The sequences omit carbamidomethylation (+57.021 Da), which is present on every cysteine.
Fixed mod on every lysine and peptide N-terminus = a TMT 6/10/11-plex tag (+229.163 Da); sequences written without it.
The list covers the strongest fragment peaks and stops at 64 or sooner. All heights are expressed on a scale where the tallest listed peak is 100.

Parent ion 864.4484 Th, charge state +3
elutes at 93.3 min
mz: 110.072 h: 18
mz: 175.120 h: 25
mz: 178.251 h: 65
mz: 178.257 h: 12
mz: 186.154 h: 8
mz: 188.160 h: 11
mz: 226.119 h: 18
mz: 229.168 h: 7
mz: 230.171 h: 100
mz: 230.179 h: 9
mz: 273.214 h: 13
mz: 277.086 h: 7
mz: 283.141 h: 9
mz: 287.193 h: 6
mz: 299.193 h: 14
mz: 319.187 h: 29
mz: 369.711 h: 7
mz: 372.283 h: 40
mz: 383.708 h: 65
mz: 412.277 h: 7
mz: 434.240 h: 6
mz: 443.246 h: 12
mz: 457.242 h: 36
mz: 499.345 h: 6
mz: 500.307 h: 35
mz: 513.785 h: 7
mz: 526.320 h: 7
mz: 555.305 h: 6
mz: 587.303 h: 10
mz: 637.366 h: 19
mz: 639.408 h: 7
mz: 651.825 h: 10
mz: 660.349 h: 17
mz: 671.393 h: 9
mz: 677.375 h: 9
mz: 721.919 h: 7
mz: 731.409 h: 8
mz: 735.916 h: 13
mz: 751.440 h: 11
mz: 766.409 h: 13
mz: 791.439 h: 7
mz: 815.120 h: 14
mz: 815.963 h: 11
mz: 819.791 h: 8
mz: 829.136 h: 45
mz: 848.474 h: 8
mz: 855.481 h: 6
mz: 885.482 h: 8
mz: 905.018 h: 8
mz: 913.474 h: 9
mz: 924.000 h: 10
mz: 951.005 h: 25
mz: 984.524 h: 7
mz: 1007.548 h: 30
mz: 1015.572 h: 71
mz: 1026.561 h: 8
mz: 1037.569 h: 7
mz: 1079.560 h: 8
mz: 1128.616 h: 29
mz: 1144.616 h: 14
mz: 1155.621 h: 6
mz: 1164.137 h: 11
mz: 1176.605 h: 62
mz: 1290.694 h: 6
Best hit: AAGAHEFIM(ox)ELPQGYATVVGER
Reliability: confident
Formula: C112[13C]4H180N29[15N]O35S
Calculated mass: 2590.3053 Da
Share of listed intensity explained: 43%
From protein: ABC transporter related (Dhaf_0340, B8G1N4)
Stretches of unproven order: A1-A4, Q13-Y15, A16-E21
What each peak is:
mz: 110.072 h: 18 ion: Imm-H
mz: 175.120 h: 25 ion: y1
mz: 178.251 h: 65 ion: ?
mz: 178.257 h: 12 ion: ?
mz: 186.154 h: 8 ion: ?
mz: 188.160 h: 11 ion: ?
mz: 226.119 h: 18 ion: ?
mz: 229.168 h: 7 ion: ?
mz: 230.171 h: 100 ion: whole tag
mz: 230.179 h: 9 ion: ?
mz: 273.214 h: 13 ion: a1
mz: 277.086 h: 7 ion: ?
mz: 283.141 h: 9 ion: internal PQG
mz: 287.193 h: 6 ion: ?
mz: 299.193 h: 14 ion: ?
mz: 319.187 h: 29 ion: b5 2+
mz: 369.711 h: 7 ion: ?
mz: 372.283 h: 40 ion: ?
mz: 383.708 h: 65 ion: b6 2+
mz: 412.277 h: 7 ion: ?
mz: 434.240 h: 6 ion: ?
mz: 443.246 h: 12 ion: ?
mz: 457.242 h: 36 ion: b7 2+
mz: 499.345 h: 6 ion: ?
mz: 500.307 h: 35 ion: b4
mz: 513.785 h: 7 ion: b8 2+
mz: 526.320 h: 7 ion: ?
mz: 555.305 h: 6 ion: ?
mz: 587.303 h: 10 ion: b9 2+
mz: 637.366 h: 19 ion: b5
mz: 639.408 h: 7 ion: ?
mz: 651.825 h: 10 ion: b10 2+
mz: 660.349 h: 17 ion: ?
mz: 671.393 h: 9 ion: ?
mz: 677.375 h: 9 ion: ?
mz: 721.919 h: 7 ion: ?
mz: 731.409 h: 8 ion: y7
mz: 735.916 h: 13 ion: ?
mz: 751.440 h: 11 ion: ?
mz: 766.409 h: 13 ion: b6
mz: 791.439 h: 7 ion: ?
mz: 815.120 h: 14 ion: ?
mz: 815.963 h: 11 ion: ?
mz: 819.791 h: 8 ion: ?
mz: 829.136 h: 45 ion: ?
mz: 848.474 h: 8 ion: ?
mz: 855.481 h: 6 ion: ?
mz: 885.482 h: 8 ion: a7
mz: 905.018 h: 8 ion: ?
mz: 913.474 h: 9 ion: b7
mz: 924.000 h: 10 ion: ?
mz: 951.005 h: 25 ion: ?
mz: 984.524 h: 7 ion: ?
mz: 1007.548 h: 30 ion: ?
mz: 1015.572 h: 71 ion: ?
mz: 1026.561 h: 8 ion: b8
mz: 1037.569 h: 7 ion: ?
mz: 1079.560 h: 8 ion: y10
mz: 1128.616 h: 29 ion: ?
mz: 1144.616 h: 14 ion: ?
mz: 1155.621 h: 6 ion: ?
mz: 1164.137 h: 11 ion: ?
mz: 1176.605 h: 62 ion: y11
mz: 1290.694 h: 6 ion: ?

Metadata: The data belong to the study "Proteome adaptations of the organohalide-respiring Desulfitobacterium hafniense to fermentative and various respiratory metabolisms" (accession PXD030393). The sample is from Desulfitobacterium hafniense DCB-2. Conditions of this sample: strain: DCB-2; material: cells; extract: OFF-Gel peptide fraction; fraction: 03. Protein digestion was performed with trypsin. Note that the data were acquired on Orbitrap Fusion Lumos with HCD fragmentation.